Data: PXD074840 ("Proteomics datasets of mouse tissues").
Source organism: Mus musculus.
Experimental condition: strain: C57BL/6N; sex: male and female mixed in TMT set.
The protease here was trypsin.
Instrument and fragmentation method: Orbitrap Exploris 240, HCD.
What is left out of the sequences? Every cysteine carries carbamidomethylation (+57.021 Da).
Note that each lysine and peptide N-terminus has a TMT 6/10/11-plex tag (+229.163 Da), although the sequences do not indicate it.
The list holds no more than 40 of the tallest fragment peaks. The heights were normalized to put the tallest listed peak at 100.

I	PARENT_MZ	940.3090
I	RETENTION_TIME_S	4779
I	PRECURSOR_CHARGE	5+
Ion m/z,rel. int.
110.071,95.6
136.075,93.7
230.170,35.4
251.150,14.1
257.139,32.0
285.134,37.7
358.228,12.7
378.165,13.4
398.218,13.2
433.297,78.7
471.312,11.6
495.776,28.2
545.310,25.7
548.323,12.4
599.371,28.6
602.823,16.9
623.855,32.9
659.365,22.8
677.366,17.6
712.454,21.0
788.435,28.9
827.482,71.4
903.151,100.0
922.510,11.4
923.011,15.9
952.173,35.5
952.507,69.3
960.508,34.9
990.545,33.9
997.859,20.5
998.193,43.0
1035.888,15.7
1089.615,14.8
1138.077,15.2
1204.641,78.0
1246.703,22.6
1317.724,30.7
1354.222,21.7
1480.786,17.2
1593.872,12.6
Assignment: QLQLDYVDLYLIHFPMAMKPGENYLPKDEN[Deamidated]GK
Confidence in the match: almost certain
Mods: deamidation on N30
Molecular formula: C205[13C]16H342N44[15N]4O59S2
Calculated mass: 4696.5096 Da
Precursor error: -0.2 ppm
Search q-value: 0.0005
Species: Mus musculus
Observed mass: 4696.509 Da
Marked peaks: 433.297: y2 +GK | 548.323: y3 +N[Deamidated] | 677.366: y4 +E | 1246.703: y7 +PKD | 623.855: y7++ | 960.508: y13++ | 1354.222: y18++ | 903.151: y18+++ | 952.173: y19+++ +F | 997.859: y20+++ +H | 358.228: b1 +Q | 471.312: b2 +L | 599.371: b3 +Q | 712.454: b4 +L | 827.482: b5 +D | 990.545: b6 +Y | 1089.615: b7 +V | 1204.641: b8 +D | 1317.724: b9 +L | 1480.786: b10 +Y | 1593.872: b11 +L | 922.510: b13++ +IH | 251.150: int. IH | 257.139: int. HF-CO | 285.134: int. HF | 378.165: int. DYV | 398.218: int. IHF | 788.435: int. PMAMK | 110.071: imm(H) | 136.075: imm(Y) | 230.170: tag ion | 923.011: b13++ 13C | 952.507: y19+++ 13C | 998.193: y20+++ 13C